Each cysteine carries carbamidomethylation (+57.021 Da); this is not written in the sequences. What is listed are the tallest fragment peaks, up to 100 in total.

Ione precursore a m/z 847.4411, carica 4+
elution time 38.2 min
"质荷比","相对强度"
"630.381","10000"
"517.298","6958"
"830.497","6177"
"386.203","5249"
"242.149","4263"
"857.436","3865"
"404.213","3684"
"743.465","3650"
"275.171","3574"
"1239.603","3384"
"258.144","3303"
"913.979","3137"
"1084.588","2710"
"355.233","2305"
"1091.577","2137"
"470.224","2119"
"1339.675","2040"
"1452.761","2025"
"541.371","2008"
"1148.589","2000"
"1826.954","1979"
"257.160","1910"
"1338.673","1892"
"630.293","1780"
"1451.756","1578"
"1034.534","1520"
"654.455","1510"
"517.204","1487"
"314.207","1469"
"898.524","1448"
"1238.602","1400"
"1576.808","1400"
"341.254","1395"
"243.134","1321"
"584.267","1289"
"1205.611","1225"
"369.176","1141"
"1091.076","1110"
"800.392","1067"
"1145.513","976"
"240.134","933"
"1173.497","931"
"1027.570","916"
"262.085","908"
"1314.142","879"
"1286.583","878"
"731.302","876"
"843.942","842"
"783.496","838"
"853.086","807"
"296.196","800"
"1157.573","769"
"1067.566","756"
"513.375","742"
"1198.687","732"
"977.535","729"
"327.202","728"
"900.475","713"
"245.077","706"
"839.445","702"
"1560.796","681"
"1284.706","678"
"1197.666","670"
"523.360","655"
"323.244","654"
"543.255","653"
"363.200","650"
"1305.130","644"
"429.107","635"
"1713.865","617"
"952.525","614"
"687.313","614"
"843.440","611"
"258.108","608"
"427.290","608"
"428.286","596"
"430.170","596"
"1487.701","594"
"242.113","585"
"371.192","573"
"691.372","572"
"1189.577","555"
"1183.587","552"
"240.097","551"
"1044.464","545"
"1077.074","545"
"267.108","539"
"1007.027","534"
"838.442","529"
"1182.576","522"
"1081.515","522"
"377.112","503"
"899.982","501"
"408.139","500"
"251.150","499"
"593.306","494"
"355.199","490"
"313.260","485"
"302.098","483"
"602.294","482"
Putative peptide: KVLSILEDEGLSYEHIPSGIDNM[+15.9949]SIIIEQK
Posterior probability: 99%
Modified residues: oxidation on M23
Molecular formula: C149H244N36O51S
Calculated mass: 3385.7327 Da
Mass error: +0.8 ppm
Intensity explained: 70%
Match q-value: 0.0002
Measured neutral mass: 3385.735 Da
Order taken from the database: K1-L3, Y13-E14, P17-G19, Q29-K30
Interpreted peaks:
ion	m/z
y2+	275.171
y3+	404.213
y4+	517.298
y5+	630.381
y6+	743.465
y7+	830.497
y8+	977.535
y9+	1091.577
y14+	1560.796
b3+	341.254
b4+	428.286
b5+	541.371
b6+	654.455
b7+	783.496
b8+	898.524
b9+	1027.570
b10+	1084.588
b11+	1197.666
b12+	1284.706
b14+	1576.808
b15+	1713.865
b15++	857.436
b16+	1826.954
b16++	913.979
b19++	1034.534
b20++	1091.076
b21++	1148.589
b22++	1205.611
b23+++	853.086
y2-H2O+	257.160
y2-NH3+	258.144
y3-H2O+	386.203
y10-NH3+	1189.577
b3-H2O+	323.244
b5-H2O+	523.360
b10-NH3+	1067.566
a3+	313.260
a5+	513.375
int(EQ-H2O)	240.097
int(PSG)	242.113
int(LE)	243.134
int(ED)	245.077
int(HI)	251.150
int(EQ)	258.108
int(NM[+15.9949])	262.085
int(EH)	267.108
int(LSI-H2O)	296.196
int(DEG)	302.098
int(LSI)	314.207
int(IPSG)	355.199
int(IEQ)	371.192
int(DNM[+15.9949])	377.112
int(LSIL)	427.290
int(YEH)	430.170
int(PSGID)	470.224
int(SYEH)	517.204
int(YEHI)	543.255
int(PSGIDN)	584.267

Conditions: Sample conditions: organism: SEM1b microbial consortium (Ruminiclostridium thermocellum, Coprothermobacter proteolyticus, Methanothermobacter thermautotrophicus and others); material: cells from culture; medium: spruce cellulose medium; time: 13 h. Enzyme: trypsin. Fragmentation: HCD; instrument: Q Exactive.